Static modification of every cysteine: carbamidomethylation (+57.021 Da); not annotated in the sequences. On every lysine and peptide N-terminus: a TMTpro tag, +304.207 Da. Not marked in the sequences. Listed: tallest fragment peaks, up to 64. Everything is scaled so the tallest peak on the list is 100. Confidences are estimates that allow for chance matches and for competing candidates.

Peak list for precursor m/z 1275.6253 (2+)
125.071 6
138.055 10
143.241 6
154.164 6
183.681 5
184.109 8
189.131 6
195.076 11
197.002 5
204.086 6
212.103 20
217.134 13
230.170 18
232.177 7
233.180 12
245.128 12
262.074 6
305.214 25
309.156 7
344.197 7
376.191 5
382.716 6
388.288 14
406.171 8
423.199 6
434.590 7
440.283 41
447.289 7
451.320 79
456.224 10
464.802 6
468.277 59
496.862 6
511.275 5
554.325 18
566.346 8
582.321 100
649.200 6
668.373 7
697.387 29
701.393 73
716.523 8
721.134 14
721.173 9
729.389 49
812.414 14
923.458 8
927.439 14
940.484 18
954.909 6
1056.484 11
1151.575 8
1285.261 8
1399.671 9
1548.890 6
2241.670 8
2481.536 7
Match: YNFPNPNPFVEDDMDK [firm]
Molecular formula: C103[13C]14H170N22[15N]4O35S
Matched intensity: 72%
Backbone bonds with an ion: 11 of 15
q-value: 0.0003
Neutral mass: 2549.236 Da
Ion assignments: 451.320 y1, 566.346 y2, 697.387 y3, 812.414 y4, 927.439 y5, 1056.484 y6, 1399.671 y9, 468.277 b1, 582.321 b2, 729.389 b3, 940.484 b5, 1151.575 b7, 923.458 b5-NH3, 440.283 a1, 554.325 a2, 701.393 a3, 184.109 PN-CO internal, 212.103 PN internal, 217.134 FP-CO internal, 245.128 FP internal, 309.156 PNP internal, 344.197 PFV internal, 423.199 PNPN internal, 456.224 FPNP internal, 305.214 whole tag

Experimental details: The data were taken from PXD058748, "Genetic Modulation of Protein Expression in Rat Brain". Sample origin: Rattus norvegicus. Sample details: material: whole brain. The proteins underwent trypsin digestion. Acquisition: HCD on Orbitrap Fusion.